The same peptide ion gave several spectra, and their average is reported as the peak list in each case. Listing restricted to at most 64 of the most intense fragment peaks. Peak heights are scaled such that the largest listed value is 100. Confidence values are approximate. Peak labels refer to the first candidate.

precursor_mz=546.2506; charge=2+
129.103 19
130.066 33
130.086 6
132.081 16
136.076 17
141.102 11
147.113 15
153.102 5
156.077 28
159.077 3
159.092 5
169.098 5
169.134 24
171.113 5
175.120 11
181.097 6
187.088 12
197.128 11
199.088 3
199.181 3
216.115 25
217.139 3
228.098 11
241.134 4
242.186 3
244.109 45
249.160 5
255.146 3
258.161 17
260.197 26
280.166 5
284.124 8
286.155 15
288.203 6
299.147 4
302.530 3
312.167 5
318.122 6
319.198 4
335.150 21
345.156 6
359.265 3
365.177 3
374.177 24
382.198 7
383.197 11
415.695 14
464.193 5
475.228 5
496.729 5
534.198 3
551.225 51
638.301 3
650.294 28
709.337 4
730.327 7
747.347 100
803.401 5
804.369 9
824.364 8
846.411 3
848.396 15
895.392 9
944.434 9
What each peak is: W immonium at 159.092, int PV-CO at 169.134, y1 at 175.120, int PV at 197.128, a2 at 216.115, b2 at 244.109, y2-NH3 at 318.122, y2 at 335.150, b3 at 345.156, y6²⁺ at 374.177, y7-H2O²⁺ at 415.695, y3 at 464.193, y4-NH3 at 534.198, y4 at 551.225, y5 at 650.294, y6-NH3 at 730.327, y6 at 747.347, y7 at 848.396
Likeliest peptide: GWTPVSEC[Carbamidomethyl]R
Confidence: 99%
Other possibilities: none in contention
Chemical formula: C46H70N14O15S | Backbone bonds with an ion: 7 of 8

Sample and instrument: The sample analysed here came from Escherichia coli. Fragmentation mode: HCD.